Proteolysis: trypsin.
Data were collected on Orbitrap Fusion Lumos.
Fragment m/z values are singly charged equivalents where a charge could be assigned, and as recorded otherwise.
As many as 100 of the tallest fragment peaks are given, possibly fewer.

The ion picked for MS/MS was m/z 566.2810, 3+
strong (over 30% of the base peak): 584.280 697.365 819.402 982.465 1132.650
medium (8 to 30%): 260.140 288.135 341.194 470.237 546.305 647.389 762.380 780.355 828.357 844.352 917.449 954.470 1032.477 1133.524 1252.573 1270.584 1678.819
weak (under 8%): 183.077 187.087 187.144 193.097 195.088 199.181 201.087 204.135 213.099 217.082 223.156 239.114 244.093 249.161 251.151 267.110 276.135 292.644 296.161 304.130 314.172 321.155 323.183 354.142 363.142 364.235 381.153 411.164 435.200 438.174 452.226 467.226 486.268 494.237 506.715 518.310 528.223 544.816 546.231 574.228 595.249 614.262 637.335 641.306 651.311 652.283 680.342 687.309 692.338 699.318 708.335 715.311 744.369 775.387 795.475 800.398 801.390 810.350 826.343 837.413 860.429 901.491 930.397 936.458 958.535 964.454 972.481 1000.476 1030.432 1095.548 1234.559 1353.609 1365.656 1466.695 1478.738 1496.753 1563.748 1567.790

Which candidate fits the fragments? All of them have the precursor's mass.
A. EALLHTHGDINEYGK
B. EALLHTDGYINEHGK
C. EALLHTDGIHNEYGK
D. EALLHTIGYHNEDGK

Option B. Ion types: b and y; matched: 9 for A, 18 for B, 12 for C and 10 for D.

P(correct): 99%
Peak labels: b2-H2O (183.077), internal-HG (195.088), b2 (201.087), y2 (204.135), internal-TD (217.082), internal-LH-CO (223.156), internal-HT (239.114), internal-NE (244.093), internal-LH (251.151), internal-EH (267.110), y5^2 (292.644), b3-H2O (296.161), b3 (314.172), y3-H2O (323.183), y3 (341.194), internal-HTD (354.142), internal-NEH-H2O (363.142), internal-LLH (364.235), internal-NEH (381.153), internal-HTDG (411.164), internal-NEHG (438.174), y4-H2O (452.226), internal-LHTD (467.226), y4 (470.237), internal-INEH (494.237), b5-H2O (546.305), y5 (584.280), y6-NH3 (680.342), y12^2 (692.338), y6 (697.365), b7-H2O (762.380), y14-H2O^2 (775.387), b8-H2O (819.402), b8 (837.413), y7 (860.429), y8 (917.449), a9 (972.481), b9-H2O (982.465), b9 (1000.476), y9 (1032.477), b10-H2O (1095.548), y10 (1133.524), y11-H2O (1252.573), y11 (1270.584), y12-H2O (1365.656), y13-H2O (1478.738), y13 (1496.753), y14 (1567.790)